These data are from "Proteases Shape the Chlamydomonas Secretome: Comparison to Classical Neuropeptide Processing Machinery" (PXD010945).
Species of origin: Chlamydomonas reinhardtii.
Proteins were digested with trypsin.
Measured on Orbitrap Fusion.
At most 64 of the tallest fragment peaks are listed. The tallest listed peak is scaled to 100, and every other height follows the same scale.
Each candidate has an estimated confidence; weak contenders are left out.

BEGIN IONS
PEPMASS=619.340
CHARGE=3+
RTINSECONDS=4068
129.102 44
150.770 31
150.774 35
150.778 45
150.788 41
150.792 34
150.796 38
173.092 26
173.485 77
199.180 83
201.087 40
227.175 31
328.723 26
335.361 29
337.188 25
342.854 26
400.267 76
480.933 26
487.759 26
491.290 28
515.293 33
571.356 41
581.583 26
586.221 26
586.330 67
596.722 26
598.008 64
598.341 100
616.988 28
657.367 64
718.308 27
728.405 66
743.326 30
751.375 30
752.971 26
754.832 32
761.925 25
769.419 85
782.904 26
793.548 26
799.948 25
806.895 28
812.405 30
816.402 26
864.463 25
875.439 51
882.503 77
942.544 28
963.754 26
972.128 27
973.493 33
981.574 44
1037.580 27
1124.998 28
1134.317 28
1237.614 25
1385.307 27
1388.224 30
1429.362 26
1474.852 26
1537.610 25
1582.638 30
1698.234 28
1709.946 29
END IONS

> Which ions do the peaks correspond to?
400.267 -> y3, 515.293 -> y4, 586.330 -> y5, 657.367 -> y6, 728.405 -> y7, 875.439 -> y8, 487.759 -> y9 2+, 864.463 -> y17 2+, 769.419 -> b8, 882.503 -> b9, 981.574 -> b10, 491.290 -> b10 2+, 598.008 -> parent-CH4SO 3+, 598.341 -> parent-CH4SO 3+ isotope

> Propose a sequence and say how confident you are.
KAAQLGAEIVM[+15.9949]AAADKPR
Posterior probability: 99%

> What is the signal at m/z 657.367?
Assignment for m/z 657.367: y6, i.e. the last 6 residues (AADKPR), charge 1+.